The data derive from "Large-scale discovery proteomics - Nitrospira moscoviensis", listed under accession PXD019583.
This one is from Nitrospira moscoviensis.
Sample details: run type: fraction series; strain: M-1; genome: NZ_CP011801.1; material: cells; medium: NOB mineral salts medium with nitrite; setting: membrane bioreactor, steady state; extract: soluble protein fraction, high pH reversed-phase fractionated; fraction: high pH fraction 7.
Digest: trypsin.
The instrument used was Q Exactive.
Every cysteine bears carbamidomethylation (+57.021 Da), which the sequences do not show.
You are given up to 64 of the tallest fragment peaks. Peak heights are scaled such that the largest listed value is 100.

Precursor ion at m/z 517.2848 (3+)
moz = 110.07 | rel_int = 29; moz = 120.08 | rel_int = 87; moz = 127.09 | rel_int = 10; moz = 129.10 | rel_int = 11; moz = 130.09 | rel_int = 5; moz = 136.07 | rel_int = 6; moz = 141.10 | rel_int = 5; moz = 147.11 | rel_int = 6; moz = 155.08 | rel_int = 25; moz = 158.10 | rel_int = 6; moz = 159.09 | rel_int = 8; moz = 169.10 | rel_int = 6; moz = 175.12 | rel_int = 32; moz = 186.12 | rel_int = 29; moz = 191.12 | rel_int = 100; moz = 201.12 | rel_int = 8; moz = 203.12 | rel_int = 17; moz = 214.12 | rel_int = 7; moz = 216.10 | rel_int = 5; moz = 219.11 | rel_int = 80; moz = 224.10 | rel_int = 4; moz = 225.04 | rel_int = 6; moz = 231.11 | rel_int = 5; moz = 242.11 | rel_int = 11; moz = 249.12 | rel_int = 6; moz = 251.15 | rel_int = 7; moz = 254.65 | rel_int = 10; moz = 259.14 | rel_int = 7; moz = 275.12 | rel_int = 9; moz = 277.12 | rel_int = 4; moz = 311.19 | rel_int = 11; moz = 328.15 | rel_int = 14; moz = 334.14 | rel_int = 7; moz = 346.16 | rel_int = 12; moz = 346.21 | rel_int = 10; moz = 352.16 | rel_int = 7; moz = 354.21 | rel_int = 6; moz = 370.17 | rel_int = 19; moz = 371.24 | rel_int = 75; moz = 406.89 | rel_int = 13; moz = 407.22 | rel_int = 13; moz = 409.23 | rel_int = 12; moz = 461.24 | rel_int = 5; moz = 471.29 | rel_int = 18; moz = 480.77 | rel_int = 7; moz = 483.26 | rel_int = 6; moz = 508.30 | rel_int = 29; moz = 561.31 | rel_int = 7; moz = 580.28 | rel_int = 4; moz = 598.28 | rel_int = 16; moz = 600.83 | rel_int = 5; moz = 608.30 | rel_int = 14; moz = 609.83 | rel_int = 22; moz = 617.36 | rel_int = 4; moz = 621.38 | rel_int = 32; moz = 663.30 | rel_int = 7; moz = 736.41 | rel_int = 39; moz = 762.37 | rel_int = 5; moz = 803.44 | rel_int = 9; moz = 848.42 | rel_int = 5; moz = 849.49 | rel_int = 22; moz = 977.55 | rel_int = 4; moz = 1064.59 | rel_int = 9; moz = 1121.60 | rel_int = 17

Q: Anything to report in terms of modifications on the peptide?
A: Nope.

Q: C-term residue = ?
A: Residue: arginine (R).

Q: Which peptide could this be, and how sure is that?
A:
1) AFLPGSQIDLHPVR, probability 0.99

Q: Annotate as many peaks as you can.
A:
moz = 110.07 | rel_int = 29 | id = imm H; moz = 120.08 | rel_int = 87 | id = imm F; moz = 127.09 | rel_int = 10 | id = int(PG-CO); moz = 129.10 | rel_int = 11 | id = n/a; moz = 130.09 | rel_int = 5 | id = n/a; moz = 136.07 | rel_int = 6 | id = n/a; moz = 141.10 | rel_int = 5 | id = n/a; moz = 147.11 | rel_int = 6 | id = n/a; moz = 155.08 | rel_int = 25 | id = int(PG); moz = 158.10 | rel_int = 6 | id = n/a; moz = 159.09 | rel_int = 8 | id = n/a; moz = 169.10 | rel_int = 6 | id = n/a; moz = 175.12 | rel_int = 32 | id = y1; moz = 186.12 | rel_int = 29 | id = y3++; moz = 191.12 | rel_int = 100 | id = a2; moz = 201.12 | rel_int = 8 | id = n/a; moz = 203.12 | rel_int = 17 | id = n/a; moz = 214.12 | rel_int = 7 | id = n/a; moz = 216.10 | rel_int = 5 | id = int(SQ); moz = 219.11 | rel_int = 80 | id = b2; moz = 224.10 | rel_int = 4 | id = int(PGS-H2O); moz = 225.04 | rel_int = 6 | id = n/a; moz = 231.11 | rel_int = 5 | id = n/a; moz = 242.11 | rel_int = 11 | id = int(PGS); moz = 249.12 | rel_int = 6 | id = n/a; moz = 251.15 | rel_int = 7 | id = int(LH); moz = 254.65 | rel_int = 10 | id = y4++; moz = 259.14 | rel_int = 7 | id = n/a; moz = 275.12 | rel_int = 9 | id = n/a; moz = 277.12 | rel_int = 4 | id = n/a; moz = 311.19 | rel_int = 11 | id = y5++; moz = 328.15 | rel_int = 14 | id = n/a; moz = 334.14 | rel_int = 7 | id = n/a; moz = 346.16 | rel_int = 12 | id = n/a; moz = 346.21 | rel_int = 10 | id = n/a; moz = 352.16 | rel_int = 7 | id = n/a; moz = 354.21 | rel_int = 6 | id = y3-NH3; moz = 370.17 | rel_int = 19 | id = int(PGSQ); moz = 371.24 | rel_int = 75 | id = y3; moz = 406.89 | rel_int = 13 | id = y11+++; moz = 407.22 | rel_int = 13 | id = y11+++ isotope; moz = 409.23 | rel_int = 12 | id = n/a; moz = 461.24 | rel_int = 5 | id = n/a; moz = 471.29 | rel_int = 18 | id = n/a; moz = 480.77 | rel_int = 7 | id = n/a; moz = 483.26 | rel_int = 6 | id = int(PGSQI); moz = 508.30 | rel_int = 29 | id = y4; moz = 561.31 | rel_int = 7 | id = y10++; moz = 580.28 | rel_int = 4 | id = n/a; moz = 598.28 | rel_int = 16 | id = int(PGSQID); moz = 600.83 | rel_int = 5 | id = y11-H2O++; moz = 608.30 | rel_int = 14 | id = n/a; moz = 609.83 | rel_int = 22 | id = y11++; moz = 617.36 | rel_int = 4 | id = n/a; moz = 621.38 | rel_int = 32 | id = y5; moz = 663.30 | rel_int = 7 | id = n/a; moz = 736.41 | rel_int = 39 | id = y6; moz = 762.37 | rel_int = 5 | id = n/a; moz = 803.44 | rel_int = 9 | id = n/a; moz = 848.42 | rel_int = 5 | id = n/a; moz = 849.49 | rel_int = 22 | id = y7; moz = 977.55 | rel_int = 4 | id = y8; moz = 1064.59 | rel_int = 9 | id = y9; moz = 1121.60 | rel_int = 17 | id = y10
Looks chimeric with: HHAPYGVFEGM(ox)TIFDAGAK (4+), giving y1 147.11, b2 275.12, b3 346.16, y4 346.21, y5 461.24, y6 608.30, b6 663.30, b7 762.37